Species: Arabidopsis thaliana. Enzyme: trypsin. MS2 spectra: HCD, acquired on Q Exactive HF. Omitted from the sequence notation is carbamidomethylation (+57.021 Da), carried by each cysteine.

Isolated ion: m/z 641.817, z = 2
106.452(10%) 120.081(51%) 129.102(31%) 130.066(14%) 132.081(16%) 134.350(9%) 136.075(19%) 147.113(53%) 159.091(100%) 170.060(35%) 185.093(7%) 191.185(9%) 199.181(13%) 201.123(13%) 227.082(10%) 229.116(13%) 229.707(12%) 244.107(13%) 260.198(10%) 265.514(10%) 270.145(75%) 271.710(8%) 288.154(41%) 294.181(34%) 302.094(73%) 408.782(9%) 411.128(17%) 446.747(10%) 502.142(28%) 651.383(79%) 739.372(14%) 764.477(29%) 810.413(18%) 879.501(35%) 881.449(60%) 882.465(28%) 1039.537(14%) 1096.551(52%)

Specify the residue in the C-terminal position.
Residue: lysine (K).

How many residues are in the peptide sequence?
Peptide length = 10 residues.

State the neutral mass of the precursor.
The m/z less the proton mass (1.00728), all multiplied by 2, is 1281.619 Da.

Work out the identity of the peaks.
F immonium = 120.081, y1-H2O+ = 129.102, y1+ = 147.113, W immonium = 159.091, internal DL-CO = 201.123, internal DL = 229.116, b2+ = 244.107, y2+ = 294.181, y5+ = 651.383, y6+ = 764.477, y7+ = 879.501, y8+ = 1039.537, y9+ = 1096.551

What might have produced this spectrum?
1) WGCDLPFLFK - secure, 99%

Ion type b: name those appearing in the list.
b2.

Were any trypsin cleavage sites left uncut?
No.

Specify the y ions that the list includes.
y1, y2, y5, y6, y7, y8 and y9.